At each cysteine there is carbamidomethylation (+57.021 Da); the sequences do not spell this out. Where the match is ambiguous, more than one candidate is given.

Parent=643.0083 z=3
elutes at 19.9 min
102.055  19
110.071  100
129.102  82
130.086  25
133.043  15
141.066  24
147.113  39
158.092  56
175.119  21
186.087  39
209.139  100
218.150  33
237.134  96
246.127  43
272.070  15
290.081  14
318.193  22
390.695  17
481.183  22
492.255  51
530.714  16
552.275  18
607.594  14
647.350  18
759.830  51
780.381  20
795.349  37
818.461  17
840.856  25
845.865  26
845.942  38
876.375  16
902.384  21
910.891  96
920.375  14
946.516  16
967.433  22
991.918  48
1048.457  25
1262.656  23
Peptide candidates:
#1 HVVQ[Deamidated]SISTQQEKETIAK, 85%
Mods: deamidation on Q4
Intensity explained: 46%
Bonds covered: 7 of 16
Source protein: ATP synthase peripheral stalk subunit b, mitochondrial (ATP5PB, P24539)
Location: 222-238
Species: Homo sapiens
Measured neutral mass: 1926.003 Da
Order not fixed by the main ion series: H1-V2, V3-S5, S7-Q9, E11-I15
Matched peaks: 102.06 [Imm-E], 110.07 [Imm-H], 129.10 [y1-H2O], 130.09 [y1-NH3], 147.11 [y1], 209.14 [a2], 218.15 [y2], 237.13 [b2], 318.19 [b3-H2O], 552.28 [b5], 647.35 [b6-H2O], 818.46 [y7], 845.94 [y15 2+], 946.52 [y8], 1262.66 [y11]

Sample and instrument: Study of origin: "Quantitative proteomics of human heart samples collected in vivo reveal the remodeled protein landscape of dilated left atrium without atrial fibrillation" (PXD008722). The sample was sourced from Homo sapiens. Sample details: material: right atrium biopsy; clinical group: mitral valve regurgitation; fraction: 1. The protein sample was treated with trypsin for digestion. Peptides were fragmented with HCD and the spectra were recorded on Q Exactive.